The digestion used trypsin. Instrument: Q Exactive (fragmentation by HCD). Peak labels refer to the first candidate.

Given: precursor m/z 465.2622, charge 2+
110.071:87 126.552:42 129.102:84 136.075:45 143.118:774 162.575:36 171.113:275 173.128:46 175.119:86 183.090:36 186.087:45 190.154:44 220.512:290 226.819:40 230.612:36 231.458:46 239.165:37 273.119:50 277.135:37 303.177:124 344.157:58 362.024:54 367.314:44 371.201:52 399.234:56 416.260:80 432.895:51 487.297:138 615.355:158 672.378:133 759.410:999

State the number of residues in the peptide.
11 residues long.

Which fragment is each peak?
175.119 [y1], 303.177 [y3], 416.260 [y4], 487.297 [y5], 615.355 [y7], 672.378 [y8], 759.410 [y9], 171.113 [b2], 399.234 [y4-NH3], 371.201 [y9-H2O++], 143.118 [a2], 186.087 [int. GGA], 273.119 [int. SGGA]

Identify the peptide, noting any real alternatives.
AVSGGAALGAR, confident

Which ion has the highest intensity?
The ion at m/z 759.410 is y9, corresponding to the last 9 residues (SGGAALGAR), charge 1+.